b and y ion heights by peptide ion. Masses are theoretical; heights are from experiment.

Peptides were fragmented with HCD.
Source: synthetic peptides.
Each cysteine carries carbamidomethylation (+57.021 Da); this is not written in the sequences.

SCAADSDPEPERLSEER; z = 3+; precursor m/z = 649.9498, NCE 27
moz:175.119; i:20; label:y_1
moz:248.070; i:300; label:b_2
moz:304.162; i:60; label:y_2
moz:319.107; i:180; label:b_3
moz:390.144; i:50; label:b_4
moz:505.171; i:30; label:b_5
moz:508.262; i:60; label:y_8++
moz:621.310; i:979; label:y_10++
moz:678.823; i:50; label:y_11++
moz:707.230; i:20; label:b_7
moz:722.339; i:220; label:y_12++
moz:779.853; i:360; label:y_13++
moz:815.371; i:579; label:y_14++
moz:850.890; i:999; label:y_15++

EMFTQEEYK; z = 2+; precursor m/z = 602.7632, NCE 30
moz:147.113; i:160; label:y_1
moz:261.090; i:270; label:b_2
moz:310.176; i:350; label:y_2
moz:399.187; i:70; label:y_6++
moz:408.159; i:20; label:b_3
moz:439.219; i:120; label:y_3
moz:472.722; i:110; label:y_7++
moz:568.261; i:380; label:y_4
moz:696.320; i:470; label:y_5
moz:797.368; i:999; label:y_6
moz:944.436; i:909; label:y_7
moz:1075.476; i:40; label:y_8

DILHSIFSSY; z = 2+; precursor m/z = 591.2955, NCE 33
moz:182.081; i:999; label:y_1
moz:229.118; i:70; label:b_2
moz:269.113; i:569; label:y_2
moz:342.202; i:20; label:b_3
moz:356.145; i:60; label:y_3
moz:457.243; i:20; label:b_8++
moz:479.261; i:300; label:b_4
moz:503.214; i:20; label:y_4
moz:566.293; i:529; label:b_5
moz:679.377; i:330; label:b_6
moz:826.446; i:350; label:b_7
moz:913.478; i:80; label:b_8
moz:953.473; i:20; label:y_8
moz:1000.510; i:30; label:b_9

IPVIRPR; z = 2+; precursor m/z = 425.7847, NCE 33
moz:175.119; i:40; label:y_1
moz:211.144; i:30; label:b_2
moz:271.182; i:10; label:y_4++
moz:272.172; i:40; label:y_2
moz:310.213; i:20; label:b_3
moz:369.243; i:999; label:y_6++
moz:428.273; i:10; label:y_3
moz:541.357; i:50; label:y_4
moz:640.425; i:80; label:y_5
moz:737.478; i:130; label:y_6

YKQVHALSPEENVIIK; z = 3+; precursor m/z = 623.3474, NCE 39
moz:147.113; i:999; label:y_1
moz:187.144; i:237; label:y_3++
moz:260.197; i:815; label:y_2
moz:292.166; i:605; label:b_2
moz:328.679; i:710; label:b_5++
moz:364.198; i:394; label:b_6++
moz:373.281; i:368; label:y_3
moz:420.224; i:342; label:b_3
moz:420.740; i:53; label:b_7++
moz:464.256; i:79; label:b_8++
moz:471.269; i:421; label:y_8++
moz:472.349; i:131; label:y_4
moz:512.782; i:53; label:b_9++
moz:514.785; i:26; label:y_9++
moz:519.293; i:131; label:b_4
moz:577.304; i:105; label:b_10++
moz:586.392; i:184; label:y_5
moz:641.825; i:158; label:b_11++
moz:656.352; i:131; label:b_5
moz:675.375; i:53; label:y_12++
moz:698.846; i:105; label:b_12++
moz:715.435; i:289; label:y_6
moz:727.389; i:263; label:b_6
moz:840.473; i:158; label:b_7
moz:844.477; i:263; label:y_7
moz:927.505; i:210; label:b_8
moz:941.530; i:394; label:y_8
moz:1028.562; i:158; label:y_9
moz:1141.646; i:79; label:y_10
moz:1212.683; i:53; label:y_11
moz:1282.643; i:53; label:b_11
moz:1396.686; i:53; label:b_12

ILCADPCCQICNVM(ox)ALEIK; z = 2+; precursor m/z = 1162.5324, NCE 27
moz:147.113; i:40; label:y_1
moz:227.175; i:60; label:b_2
moz:260.197; i:110; label:y_2
moz:387.206; i:180; label:b_3
moz:389.239; i:140; label:y_3
moz:458.243; i:40; label:b_4
moz:502.324; i:70; label:y_4
moz:573.270; i:230; label:b_5
moz:573.361; i:110; label:y_5
moz:670.323; i:10; label:b_6
moz:720.396; i:160; label:y_6
moz:819.464; i:50; label:y_7
moz:830.354; i:40; label:b_7
moz:876.401; i:999; label:y_14++
moz:933.507; i:80; label:y_8
moz:933.914; i:100; label:y_15++
moz:969.433; i:20; label:y_16++
moz:990.384; i:30; label:b_8
moz:1049.448; i:190; label:y_17++
moz:1093.538; i:260; label:y_9
moz:1105.990; i:30; label:y_18++
moz:1118.443; i:80; label:b_9
moz:1206.622; i:130; label:y_10
moz:1231.527; i:90; label:b_10
moz:1334.681; i:70; label:y_11
moz:1391.557; i:10; label:b_11
moz:1494.711; i:100; label:y_12
moz:1604.669; i:50; label:b_13
moz:1654.742; i:40; label:y_13
moz:1751.795; i:430; label:y_14
moz:1866.822; i:70; label:y_15
moz:1935.825; i:10; label:b_16
moz:1937.859; i:40; label:y_16